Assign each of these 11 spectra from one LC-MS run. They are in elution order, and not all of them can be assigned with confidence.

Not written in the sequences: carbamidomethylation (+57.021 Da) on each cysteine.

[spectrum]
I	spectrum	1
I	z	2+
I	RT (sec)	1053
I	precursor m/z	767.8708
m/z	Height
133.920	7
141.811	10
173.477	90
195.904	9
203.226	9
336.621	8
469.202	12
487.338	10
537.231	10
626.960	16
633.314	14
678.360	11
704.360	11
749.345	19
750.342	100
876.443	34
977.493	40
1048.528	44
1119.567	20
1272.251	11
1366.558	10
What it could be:
- ENATAATTAATADAQK: 0.90
Calculated mass: 1533.7271 Da
Matched intensity: 33%
Bond coverage: 5 of 15
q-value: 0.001
Fragment annotation:
469.202,b5-H2O
704.360,y7
876.443,y9
977.493,y10
1048.528,y11
1119.567,y12

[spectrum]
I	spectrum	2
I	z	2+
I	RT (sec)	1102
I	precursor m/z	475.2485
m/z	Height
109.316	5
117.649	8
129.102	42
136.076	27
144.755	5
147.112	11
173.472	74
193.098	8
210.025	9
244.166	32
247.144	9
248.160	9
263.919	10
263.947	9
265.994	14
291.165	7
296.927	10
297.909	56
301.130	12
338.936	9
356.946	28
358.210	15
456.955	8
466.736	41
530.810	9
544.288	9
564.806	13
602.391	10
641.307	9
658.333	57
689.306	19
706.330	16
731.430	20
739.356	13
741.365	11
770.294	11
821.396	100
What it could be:
- KYNWNPK: 0.99
Calculated mass: 948.4818 Da
Matched intensity: 52%
Bond coverage: 6 of 6
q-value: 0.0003
Fragment annotation:
129.102,y1-H2O
136.076,imm(Y)
147.112,y1
244.166,y2
301.130,int(NW)
358.210,y3
466.736,precursor-NH3++
544.288,y4
641.307,y5-NH3
658.333,y5
689.306,b5-NH3
706.330,b5
821.396,y6

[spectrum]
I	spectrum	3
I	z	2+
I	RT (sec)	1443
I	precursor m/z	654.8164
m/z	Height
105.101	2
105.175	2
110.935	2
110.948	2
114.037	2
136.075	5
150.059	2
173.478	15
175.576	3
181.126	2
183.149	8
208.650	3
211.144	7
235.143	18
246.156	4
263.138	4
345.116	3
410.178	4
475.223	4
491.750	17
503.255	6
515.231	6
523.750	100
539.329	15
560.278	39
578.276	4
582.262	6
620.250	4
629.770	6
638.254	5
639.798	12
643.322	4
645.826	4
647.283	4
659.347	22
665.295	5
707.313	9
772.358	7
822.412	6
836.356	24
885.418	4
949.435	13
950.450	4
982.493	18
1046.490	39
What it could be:
- YVPLEEM(+15.99)QQR: 0.99
Calculated mass: 1307.6180 Da
Matched intensity: 60%
Bond coverage: 5 of 9
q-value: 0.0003
Fragment annotation:
136.075,imm(Y)
183.149,int(PL-CO)
211.144,int(PL)
235.143,a2
263.138,b2
475.223,y7++
491.750,y8-CH4SO++
515.231,y8-NH3++
523.750,y8++
578.276,y4
707.313,y5
772.358,y6-CH4SO
836.356,y6
949.435,y7
982.493,y8-CH4SO
1046.490,y8

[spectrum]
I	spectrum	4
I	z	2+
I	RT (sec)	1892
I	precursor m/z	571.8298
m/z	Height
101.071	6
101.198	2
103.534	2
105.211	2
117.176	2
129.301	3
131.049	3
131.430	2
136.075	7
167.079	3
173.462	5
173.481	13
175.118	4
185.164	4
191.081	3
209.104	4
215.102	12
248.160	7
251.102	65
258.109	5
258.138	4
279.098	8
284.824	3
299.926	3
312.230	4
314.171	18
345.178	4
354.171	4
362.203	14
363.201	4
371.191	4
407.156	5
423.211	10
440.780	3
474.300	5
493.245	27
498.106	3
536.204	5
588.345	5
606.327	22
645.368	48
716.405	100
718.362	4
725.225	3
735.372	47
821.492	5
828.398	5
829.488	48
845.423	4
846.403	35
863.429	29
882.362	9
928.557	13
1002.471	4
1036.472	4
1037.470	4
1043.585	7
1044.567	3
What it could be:
- VDVIAGNVVTR: 0.99
Calculated mass: 1141.6455 Da
Matched intensity: 38%
Bond coverage: 8 of 10
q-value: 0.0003
Fragment annotation:
175.118,y1
215.102,b2
314.171,b3
474.300,y4
588.345,y5
645.368,y6
716.405,y7
829.488,y8
928.557,y9
1043.585,y10
Likely interfering peptide: DYQELMNTK [z=2] - y2 248.160, b2 279.098, y3 362.203, b3 407.156, y4 493.245, y5 606.327, y6 735.372, y7 863.429

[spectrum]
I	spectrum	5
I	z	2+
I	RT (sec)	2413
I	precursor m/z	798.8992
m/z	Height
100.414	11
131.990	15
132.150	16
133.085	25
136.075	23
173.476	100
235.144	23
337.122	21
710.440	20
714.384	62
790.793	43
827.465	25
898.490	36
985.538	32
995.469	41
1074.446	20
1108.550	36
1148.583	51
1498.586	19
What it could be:
- VYGEYSAIGDNPLAK: 0.90
Calculated mass: 1595.7831 Da
Matched intensity: 41%
Bond coverage: 5 of 14
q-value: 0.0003
Fragment annotation:
136.075,imm(Y)
235.144,a2
714.384,y7
827.465,y8
898.490,y9
985.538,y10
1148.583,y11

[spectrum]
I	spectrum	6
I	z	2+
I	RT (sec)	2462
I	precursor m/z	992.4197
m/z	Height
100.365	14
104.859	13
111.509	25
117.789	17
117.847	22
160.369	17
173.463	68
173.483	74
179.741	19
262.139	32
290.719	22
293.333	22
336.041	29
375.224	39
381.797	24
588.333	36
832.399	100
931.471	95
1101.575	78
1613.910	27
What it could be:
- MMDNM(+15.99)DEGIVDENVLDK: 0.50
- M(+15.99)MDNMDEGIVDENVLDK: 0.20
- MM(+15.99)DNMDEGIVDENVLDK: 0.20
These differ only in where the modification sits.
Fragment annotation under the best match:
262.139,y2
375.224,y3
588.333,y5
832.399,y7
931.471,y8
1101.575,y10

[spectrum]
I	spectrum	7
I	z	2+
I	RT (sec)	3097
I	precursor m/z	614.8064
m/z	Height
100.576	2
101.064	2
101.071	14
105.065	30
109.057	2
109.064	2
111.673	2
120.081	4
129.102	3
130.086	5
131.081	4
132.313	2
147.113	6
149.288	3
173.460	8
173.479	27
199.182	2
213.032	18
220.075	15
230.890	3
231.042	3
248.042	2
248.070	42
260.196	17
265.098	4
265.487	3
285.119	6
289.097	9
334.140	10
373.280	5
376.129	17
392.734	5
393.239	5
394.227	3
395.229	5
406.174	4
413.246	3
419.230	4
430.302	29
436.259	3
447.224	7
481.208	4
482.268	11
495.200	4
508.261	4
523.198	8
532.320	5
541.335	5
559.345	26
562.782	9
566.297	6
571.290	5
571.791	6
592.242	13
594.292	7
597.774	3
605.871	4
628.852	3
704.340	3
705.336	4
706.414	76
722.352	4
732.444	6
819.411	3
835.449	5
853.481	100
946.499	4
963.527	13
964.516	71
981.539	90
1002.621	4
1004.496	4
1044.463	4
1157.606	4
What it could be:
- SCQFFEGLLK: 0.99
Calculated mass: 1227.5958 Da
Matched intensity: 70%
Bond coverage: 9 of 9
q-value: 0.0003
Fragment annotation:
101.071,imm(Q)
120.081,imm(F)
129.102,y1-H2O
130.086,y1-NH3
147.113,y1
220.075,a2
248.070,b2
260.196,y2
289.097,int(CQ)
334.140,int(FEG)
373.280,y3
376.129,b3
430.302,y4
447.224,int(FEGL)
481.208,int(FFEG)
482.268,y8-H2O++
495.200,a4
523.198,b4
541.335,y5-H2O
559.345,y5
571.290,y9++
571.791,y9++ 13C
706.414,y6
853.481,y7
963.527,y8-H2O
964.516,y8-NH3
981.539,y8

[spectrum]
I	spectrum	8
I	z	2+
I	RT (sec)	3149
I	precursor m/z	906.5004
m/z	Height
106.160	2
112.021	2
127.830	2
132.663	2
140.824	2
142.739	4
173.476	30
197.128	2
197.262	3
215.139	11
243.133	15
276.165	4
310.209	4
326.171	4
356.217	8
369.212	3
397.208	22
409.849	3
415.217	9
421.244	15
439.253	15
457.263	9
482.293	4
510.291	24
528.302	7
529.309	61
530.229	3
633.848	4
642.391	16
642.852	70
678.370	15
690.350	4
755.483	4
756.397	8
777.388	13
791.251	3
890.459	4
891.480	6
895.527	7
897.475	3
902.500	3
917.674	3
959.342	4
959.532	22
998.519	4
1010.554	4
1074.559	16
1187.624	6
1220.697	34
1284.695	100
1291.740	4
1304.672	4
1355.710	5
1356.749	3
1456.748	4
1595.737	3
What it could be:
- EIITAPLDGM(+15.99)ILPGVTR: 0.99
Calculated mass: 1810.9863 Da
Matched intensity: 74%
Bond coverage: 10 of 16
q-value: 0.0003
Fragment annotation:
215.139,a2
243.133,b2
276.165,y2
326.171,int(PLD)
356.217,b3
397.208,int(APLD)
439.253,b4-H2O
457.263,b4
510.291,b5-H2O
528.302,b5
529.309,y5
530.229,int(PLDGM(+15.99))
633.848,y12-H2O++
642.391,y6
642.852,y12++
678.370,y13++
755.483,y7
895.527,y9-CH4SO
959.532,y9
1010.554,y10-CH4SO
1074.559,y10
1220.697,y12-CH4SO
1284.695,y12
1291.740,y13-CH4SO

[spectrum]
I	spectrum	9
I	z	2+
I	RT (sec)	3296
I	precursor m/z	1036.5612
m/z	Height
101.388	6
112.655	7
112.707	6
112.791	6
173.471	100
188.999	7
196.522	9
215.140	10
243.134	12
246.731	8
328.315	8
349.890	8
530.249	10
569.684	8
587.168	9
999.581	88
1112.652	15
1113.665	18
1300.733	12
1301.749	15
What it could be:
- EILEDATSTLPSALITQAAK: 0.60
Fragment annotation:
215.140,a2
243.134,b2
999.581,y10
1112.652,y11
1113.665,y11 13C
1300.733,y13

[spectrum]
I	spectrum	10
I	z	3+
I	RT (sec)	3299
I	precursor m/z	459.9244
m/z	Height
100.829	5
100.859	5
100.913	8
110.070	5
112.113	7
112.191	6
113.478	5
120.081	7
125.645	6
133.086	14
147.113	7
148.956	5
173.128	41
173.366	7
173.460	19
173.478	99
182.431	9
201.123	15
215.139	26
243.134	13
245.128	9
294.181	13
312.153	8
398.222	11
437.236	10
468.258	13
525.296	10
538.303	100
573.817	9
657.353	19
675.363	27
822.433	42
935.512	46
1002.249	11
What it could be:
- LESILFHPFFK: 0.99
Calculated mass: 1376.7493 Da
Matched intensity: 60%
Bond coverage: 7 of 10
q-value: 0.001
Fragment annotation:
110.070,imm(H)
120.081,imm(F)
147.113,y1
173.128,int(SI-CO)
201.123,int(SI)
215.139,a2
243.134,b2
245.128,int(PF)
294.181,y2
312.153,b3-H2O
398.222,int(LFH)
468.258,y7++
538.303,y4
675.363,y5
822.433,y6
935.512,y7

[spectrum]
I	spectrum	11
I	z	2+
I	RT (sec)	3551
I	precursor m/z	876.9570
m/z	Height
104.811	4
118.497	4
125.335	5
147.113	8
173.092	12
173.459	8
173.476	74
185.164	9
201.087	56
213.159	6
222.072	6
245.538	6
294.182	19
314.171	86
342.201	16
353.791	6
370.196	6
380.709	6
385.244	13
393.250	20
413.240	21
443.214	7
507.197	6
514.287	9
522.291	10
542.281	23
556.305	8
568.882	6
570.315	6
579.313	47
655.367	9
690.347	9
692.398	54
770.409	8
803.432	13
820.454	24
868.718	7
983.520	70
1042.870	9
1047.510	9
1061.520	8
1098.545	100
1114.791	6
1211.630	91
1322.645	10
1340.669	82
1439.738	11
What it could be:
- AELVELDYQLGEVFK: 0.99
Calculated mass: 1751.8982 Da
Matched intensity: 79%
Bond coverage: 13 of 14
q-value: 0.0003
Fragment annotation:
147.113,y1
173.092,a2
185.164,int(LV-CO)
201.087,b2
213.159,int(LV)
294.182,y2
314.171,b3
342.201,int(ELV)
385.244,a4
393.250,y3
413.240,b4
514.287,a5
522.291,y4
542.281,b5
579.313,y5
655.367,b6
692.398,y6
803.432,y7-NH3
820.454,y7
983.520,y8
1061.520,b9
1098.545,y9
1211.630,y10
1340.669,y11
1439.738,y12

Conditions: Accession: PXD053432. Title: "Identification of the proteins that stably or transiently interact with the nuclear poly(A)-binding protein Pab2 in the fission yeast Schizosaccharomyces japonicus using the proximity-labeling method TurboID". Organism of origin: Schizosaccharomyces japonicus. Cells lysed in RIPA buffer; biotinylated proteins captured on streptavidin beads, trypsin-digested, desalted on SOLAµ plates; label-free nanoLC-MS/MS (Easy-nLC 1200, 60-min C18 gradient) on Orbitrap Fusion; MaxQuant search. Experimental condition: material: vegetative cells; genotype: Pab2-TurboID fusion; treatment: bait: Pab2-TurboID proximity labeling; extract: streptavidin enrichment of biotinylated proteins. Protease used: trypsin. Note that the data were acquired on Orbitrap Fusion with HCD fragmentation.